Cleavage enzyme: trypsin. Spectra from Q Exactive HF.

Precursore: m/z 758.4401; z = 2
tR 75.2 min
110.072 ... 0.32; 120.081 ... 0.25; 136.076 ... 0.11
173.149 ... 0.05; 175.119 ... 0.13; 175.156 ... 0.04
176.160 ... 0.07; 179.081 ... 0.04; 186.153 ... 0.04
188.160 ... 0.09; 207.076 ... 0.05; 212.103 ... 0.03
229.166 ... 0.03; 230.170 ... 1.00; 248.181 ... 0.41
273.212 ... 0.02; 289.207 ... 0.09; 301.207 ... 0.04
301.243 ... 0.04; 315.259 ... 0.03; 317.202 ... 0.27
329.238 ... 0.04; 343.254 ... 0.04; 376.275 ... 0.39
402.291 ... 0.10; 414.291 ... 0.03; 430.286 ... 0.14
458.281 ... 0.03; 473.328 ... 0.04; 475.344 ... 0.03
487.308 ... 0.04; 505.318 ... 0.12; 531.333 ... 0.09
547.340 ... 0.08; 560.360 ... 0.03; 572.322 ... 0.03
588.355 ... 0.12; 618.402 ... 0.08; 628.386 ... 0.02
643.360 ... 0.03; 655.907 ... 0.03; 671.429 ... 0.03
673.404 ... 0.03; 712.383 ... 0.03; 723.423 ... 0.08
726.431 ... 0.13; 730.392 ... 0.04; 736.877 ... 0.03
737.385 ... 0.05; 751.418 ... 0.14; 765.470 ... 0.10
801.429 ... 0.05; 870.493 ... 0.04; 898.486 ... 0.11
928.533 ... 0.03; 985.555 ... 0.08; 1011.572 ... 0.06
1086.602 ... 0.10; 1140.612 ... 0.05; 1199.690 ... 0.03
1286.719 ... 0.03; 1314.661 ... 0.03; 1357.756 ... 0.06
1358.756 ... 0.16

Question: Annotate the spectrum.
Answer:
120.081,Imm-F
136.076,Imm-Y
230.170,whole tag
289.207,a1
317.202,b1
376.275,y1
402.291,a2
430.286,b2
487.308,y2-H2O
505.318,y2
531.333,b3
560.360,a4
588.355,b4
618.402,y3
723.423,a5
751.418,b5
765.470,y4
870.493,a6
898.486,b6
928.533,y5
985.555,y6
1011.572,b7
1086.602,y7
1140.612,b8
1199.690,y8

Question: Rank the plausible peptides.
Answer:
#1 (+229.16)-SITGYFLEK(+229.16) (secure)

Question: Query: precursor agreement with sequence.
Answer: By calculation the m/z is 758.4448, which means an error of -6.2 ppm.

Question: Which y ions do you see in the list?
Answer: y1, y2, y3, y4, y5, y6, y7 and y8.